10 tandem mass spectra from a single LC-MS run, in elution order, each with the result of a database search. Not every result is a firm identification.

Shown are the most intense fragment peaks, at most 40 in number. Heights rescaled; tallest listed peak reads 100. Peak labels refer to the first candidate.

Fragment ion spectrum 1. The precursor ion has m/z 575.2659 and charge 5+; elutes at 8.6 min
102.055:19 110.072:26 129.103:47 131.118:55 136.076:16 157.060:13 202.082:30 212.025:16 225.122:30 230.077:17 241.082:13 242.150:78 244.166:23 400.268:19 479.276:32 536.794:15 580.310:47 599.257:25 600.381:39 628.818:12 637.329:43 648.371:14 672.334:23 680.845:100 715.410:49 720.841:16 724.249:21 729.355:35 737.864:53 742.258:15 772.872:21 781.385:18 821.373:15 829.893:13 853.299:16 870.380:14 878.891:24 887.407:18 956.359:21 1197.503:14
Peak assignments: 244.166 y2 +PK, 400.268 y3 +R, 600.381 y5 +SI, 715.410 y6 +D, 479.276 y8 2+ +NK, 536.794 y9 2+ +D, 580.310 y10 2+ +S, 637.329 y11 2+ +N, 680.845 y12 2+ +S, 737.864 y13 2+ +N, 781.385 y14 2+ +S, 242.150 b2 +LQ, 1197.503 b11, 599.257 b11 2+, 129.103 y1-H2O, 628.818 y11-NH3 2+, 672.334 y12-NH3 2+, 729.355 y13-NH3 2+, 772.872 y14-NH3 2+, 829.893 y15-NH3 2+, 887.407 y16-NH3 2+, 225.122 b2-NH3, 202.082 int(NS), 230.077 int(DN), 102.055 Imm-E, 110.072 Imm-H
What it could be:
1. LQEESHSN[Deamidated]GVDNSNSNSDNKDSIRPK (medium, 80%)

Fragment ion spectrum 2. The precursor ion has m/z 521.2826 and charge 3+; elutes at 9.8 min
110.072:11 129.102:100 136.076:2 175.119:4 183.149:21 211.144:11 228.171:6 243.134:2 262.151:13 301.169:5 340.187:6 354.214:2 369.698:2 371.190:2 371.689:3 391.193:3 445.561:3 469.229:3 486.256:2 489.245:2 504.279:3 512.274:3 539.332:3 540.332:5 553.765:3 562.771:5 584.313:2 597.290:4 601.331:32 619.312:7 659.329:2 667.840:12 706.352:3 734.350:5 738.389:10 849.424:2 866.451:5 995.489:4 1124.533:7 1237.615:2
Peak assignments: 175.119 y1 +R, 262.151 y2 +S, 391.193 y3 +E, 504.279 y4 +L, 601.331 y5 +P, 301.169 y5 2+, 738.389 y6 +H, 369.698 y6 2+, 866.451 y7 +Q, 995.489 y8 +E, 1124.533 y9 +E, 562.771 y9 2+, 1237.615 y10 +L, 619.312 y10 2+, 667.840 y11 2+ +P, 445.561 y11 3+, 228.171 b2 +VK, 849.424 y7-NH3, 489.245 y8-H2O 2+, 553.765 y9-H2O 2+, 659.329 y11-NH3 2+, 211.144 b2-NH3, 340.187 b6-NH3 2+, 243.134 int(LE), 469.229 int(PLEE), 597.290 int(PLEEQ), 734.350 int(PLEEQH), 110.072 Imm-H
What it could be:
1. VKPLEEQHPLESR (high, 98%)

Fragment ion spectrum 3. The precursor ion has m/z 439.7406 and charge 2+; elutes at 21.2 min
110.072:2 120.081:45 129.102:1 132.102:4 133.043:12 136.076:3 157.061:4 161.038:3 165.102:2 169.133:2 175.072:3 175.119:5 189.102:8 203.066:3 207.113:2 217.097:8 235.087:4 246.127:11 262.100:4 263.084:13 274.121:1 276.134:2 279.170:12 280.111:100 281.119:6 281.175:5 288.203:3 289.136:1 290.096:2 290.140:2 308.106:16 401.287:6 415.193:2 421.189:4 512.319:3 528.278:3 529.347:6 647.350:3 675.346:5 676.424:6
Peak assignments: 175.119 y1 +R, 288.203 y2 +L, 401.287 y3 +I, 529.347 y4 +Q, 203.066 b2 +SD, 512.319 y4-NH3, 175.072 a2, 120.081 Imm-F
What it could be:
1. SDFQILR (fairly high, 85%)

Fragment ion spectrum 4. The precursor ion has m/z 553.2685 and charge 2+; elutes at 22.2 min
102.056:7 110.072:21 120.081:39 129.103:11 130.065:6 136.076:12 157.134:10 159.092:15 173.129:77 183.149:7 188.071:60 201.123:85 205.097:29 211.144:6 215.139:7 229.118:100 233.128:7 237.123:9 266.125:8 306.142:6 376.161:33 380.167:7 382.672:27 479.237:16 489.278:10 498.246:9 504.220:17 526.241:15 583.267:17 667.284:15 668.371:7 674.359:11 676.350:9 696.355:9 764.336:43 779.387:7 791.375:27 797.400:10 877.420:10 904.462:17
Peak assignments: 376.161 y3 +HGY, 504.220 y5 +GA, 667.284 y6 +Y, 764.336 y7 +P, 382.672 y7 2+, 877.420 y8 +L, 229.118 b2 +VE, 201.123 a2, 183.149 int(LP-CO), 211.144 int(LP), 266.125 int(GAH), 526.241 int(PYGAH), 102.056 Imm-E, 110.072 Imm-H, 136.076 Imm-Y
What it could be:
1. VELPYGAHGY (high, 99%)

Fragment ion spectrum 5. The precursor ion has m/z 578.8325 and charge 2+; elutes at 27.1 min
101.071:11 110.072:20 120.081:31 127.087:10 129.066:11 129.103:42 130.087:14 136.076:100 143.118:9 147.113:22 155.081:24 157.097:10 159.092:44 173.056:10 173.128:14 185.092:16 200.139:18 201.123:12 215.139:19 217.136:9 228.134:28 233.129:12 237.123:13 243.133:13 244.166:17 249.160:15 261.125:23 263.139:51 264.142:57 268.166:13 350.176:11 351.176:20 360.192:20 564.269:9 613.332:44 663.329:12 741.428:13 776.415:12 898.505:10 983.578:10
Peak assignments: 147.113 y1 +K, 663.329 y7, 776.415 y8 +L, 155.081 b2 +GP, 268.166 b3 +L, 129.103 y1-H2O, 130.087 y1-NH3, 127.087 a2
What it could be:
1. GPLLLVASSDGK (fairly high, 90%)

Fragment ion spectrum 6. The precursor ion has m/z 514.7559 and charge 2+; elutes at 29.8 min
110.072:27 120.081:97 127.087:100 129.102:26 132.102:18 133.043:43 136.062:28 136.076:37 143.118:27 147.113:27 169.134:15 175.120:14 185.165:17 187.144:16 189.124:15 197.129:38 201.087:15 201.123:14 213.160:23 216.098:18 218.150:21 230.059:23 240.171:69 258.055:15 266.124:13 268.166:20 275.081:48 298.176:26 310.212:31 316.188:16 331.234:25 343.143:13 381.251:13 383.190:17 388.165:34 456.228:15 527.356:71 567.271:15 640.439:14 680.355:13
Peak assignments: 132.102 y1 +L, 189.124 y2 +G, 567.271 b5, 680.355 b6 +I, 110.072 Imm-H, 133.043 Imm-C(cam)
What it could be:
1. VHIC[Carbamidomethyl]GIC[Carbamidomethyl]GL (medium, 75%)

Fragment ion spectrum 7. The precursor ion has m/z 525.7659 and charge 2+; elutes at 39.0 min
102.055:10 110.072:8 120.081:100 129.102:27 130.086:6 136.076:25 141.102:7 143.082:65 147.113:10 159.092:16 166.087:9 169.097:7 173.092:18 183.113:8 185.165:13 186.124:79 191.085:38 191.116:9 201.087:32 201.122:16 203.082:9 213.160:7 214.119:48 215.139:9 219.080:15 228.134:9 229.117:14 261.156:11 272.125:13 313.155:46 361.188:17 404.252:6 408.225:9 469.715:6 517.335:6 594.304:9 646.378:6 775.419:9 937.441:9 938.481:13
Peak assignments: 147.113 y1 +K, 261.156 y2 +N, 408.225 y3 +F, 594.304 y4 +W, 937.441 y7 +DVE, 229.117 b2 +ID, 129.102 y1-H2O, 130.086 y1-NH3, 201.122 a2, 102.055 Imm-E, 120.081 Imm-F, 159.092 Imm-W
What it could be:
1. IDVEWFNK (fairly high, 95%)

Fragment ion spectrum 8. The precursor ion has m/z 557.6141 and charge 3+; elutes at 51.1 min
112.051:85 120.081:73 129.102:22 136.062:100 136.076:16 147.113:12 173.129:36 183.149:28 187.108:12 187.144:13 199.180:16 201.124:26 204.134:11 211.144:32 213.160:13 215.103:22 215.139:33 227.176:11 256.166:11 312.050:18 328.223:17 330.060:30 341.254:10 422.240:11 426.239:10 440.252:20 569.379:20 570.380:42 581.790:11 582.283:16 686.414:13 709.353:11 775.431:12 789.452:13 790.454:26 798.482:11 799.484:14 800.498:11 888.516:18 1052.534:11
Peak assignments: 147.113 y1 +K, 204.134 y2 +G, 1052.534 y9, 129.102 y1-H2O, 187.108 y2-NH3, 790.454 y7-H2O, 581.790 y10-H2O 2+, 582.283 y10-NH3 2+, 120.081 Imm-F
What it could be:
1. ETIFQDETDKIFGK (low, 55%)

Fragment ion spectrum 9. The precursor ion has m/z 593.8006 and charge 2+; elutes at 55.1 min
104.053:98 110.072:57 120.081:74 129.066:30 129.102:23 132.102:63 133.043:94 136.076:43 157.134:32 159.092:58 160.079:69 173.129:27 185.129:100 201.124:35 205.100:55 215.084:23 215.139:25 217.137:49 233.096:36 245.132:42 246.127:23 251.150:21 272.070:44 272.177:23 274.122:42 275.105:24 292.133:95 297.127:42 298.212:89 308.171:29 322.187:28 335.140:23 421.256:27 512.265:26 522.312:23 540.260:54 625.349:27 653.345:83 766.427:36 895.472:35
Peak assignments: 132.102 y1 +L, 292.133 y2 +C[Carbamidomethyl], 233.096 b2 +MT, 540.260 b5 +VAH, 653.345 b6 +L, 766.427 b7 +I, 895.472 b8 +E, 274.122 y2-H2O, 215.084 b2-H2O, 205.100 a2, 512.265 a5, 625.349 a6, 308.171 int(VAH), 322.187 int(AHL), 421.256 int(VAHL), 104.053 Imm-M, 110.072 Imm-H, 133.043 Imm-C(cam)
What it could be:
1. MTVAHLIEC[Carbamidomethyl]L (high, 99%)

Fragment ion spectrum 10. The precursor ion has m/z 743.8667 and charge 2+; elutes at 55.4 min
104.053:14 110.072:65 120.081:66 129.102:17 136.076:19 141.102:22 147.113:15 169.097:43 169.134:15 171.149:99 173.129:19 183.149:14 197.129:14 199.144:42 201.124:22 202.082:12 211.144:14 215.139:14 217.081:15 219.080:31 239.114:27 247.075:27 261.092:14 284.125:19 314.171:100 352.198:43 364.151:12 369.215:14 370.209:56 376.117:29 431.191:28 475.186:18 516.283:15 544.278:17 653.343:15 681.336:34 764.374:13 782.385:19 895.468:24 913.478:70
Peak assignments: 370.209 y3 +HTL, 913.478 y8, 199.144 b2 +VV, 314.171 b3 +D, 215.139 y2-H2O, 352.198 y3-H2O, 895.468 y8-H2O, 171.149 a2, 219.080 int(DM-CO), 239.114 int(HT), 247.075 int(DM), 261.092 int(ME), 284.125 int(EPG), 376.117 int(DME), 431.191 int(PGEF), 475.186 int(VDME), 544.278 int(PGEFI), 681.336 int(PGEFIH), 104.053 Imm-M, 110.072 Imm-H, 120.081 Imm-F
What it could be:
1. VVDMEPGEFIHTL (medium, 75%)

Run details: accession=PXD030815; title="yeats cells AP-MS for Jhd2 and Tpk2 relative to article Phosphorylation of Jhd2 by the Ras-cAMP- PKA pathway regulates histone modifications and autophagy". Species: Saccharomyces cerevisiae. The study asks how glucose availability, via the Ras-cAMP-PKA pathway, regulates histone H3K4 trimethylation through phosphorylation of the demethylase Jhd2 by the PKA subunit Tpk2. Affinity purification-mass spectrometry of tagged Jhd2 and Tpk2 from yeast was used to find interacting proteins and to map Jhd2 phosphorylation sites (S321, S340). Sample conditions: material: affinity-purified protein complexes from cell lysate; medium: YPD rich medium; time: grown to OD600 1.0; extract: anti-FLAG or IgG bead affinity purification, on-bead trypsin digest. The proteins had been digested by trypsin. Instrument: Q Exactive HF, HCD.